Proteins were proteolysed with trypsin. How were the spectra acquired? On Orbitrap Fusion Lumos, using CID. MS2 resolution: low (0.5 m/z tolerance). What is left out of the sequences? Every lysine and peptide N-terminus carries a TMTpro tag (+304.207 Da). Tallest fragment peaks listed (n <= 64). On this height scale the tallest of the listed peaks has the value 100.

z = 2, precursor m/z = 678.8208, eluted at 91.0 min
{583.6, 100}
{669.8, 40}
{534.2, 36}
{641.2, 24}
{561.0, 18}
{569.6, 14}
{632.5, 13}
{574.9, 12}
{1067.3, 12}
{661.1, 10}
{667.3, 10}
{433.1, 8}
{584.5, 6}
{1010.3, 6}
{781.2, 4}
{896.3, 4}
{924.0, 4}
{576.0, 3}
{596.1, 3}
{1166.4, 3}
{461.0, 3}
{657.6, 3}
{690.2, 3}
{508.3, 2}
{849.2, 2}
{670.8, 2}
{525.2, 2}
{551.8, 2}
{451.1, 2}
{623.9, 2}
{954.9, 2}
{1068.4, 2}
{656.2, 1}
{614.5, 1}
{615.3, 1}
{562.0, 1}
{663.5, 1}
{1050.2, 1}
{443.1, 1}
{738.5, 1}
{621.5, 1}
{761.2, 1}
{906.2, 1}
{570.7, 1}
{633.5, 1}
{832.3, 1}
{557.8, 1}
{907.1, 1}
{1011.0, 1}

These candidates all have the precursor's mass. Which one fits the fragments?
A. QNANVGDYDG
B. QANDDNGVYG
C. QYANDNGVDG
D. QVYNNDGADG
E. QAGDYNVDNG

C, i.e. QYANDNGVDG. Looking at matched b and y ions, we get 3 for A, 3 for B, 13 for C, 3 for D and 3 for E.

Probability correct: 0.99
Peak annotations: 433.1 b1 | 461.0 y5 | 596.1 b2 | 667.3 b3 | 669.8 parent-H2O²⁺ | 690.2 y7 | 781.2 b4 | 896.3 b5 | 924.0 y9 | 1010.3 b6 | 1067.3 b7 | 1068.4 b7 13C | 1166.4 b8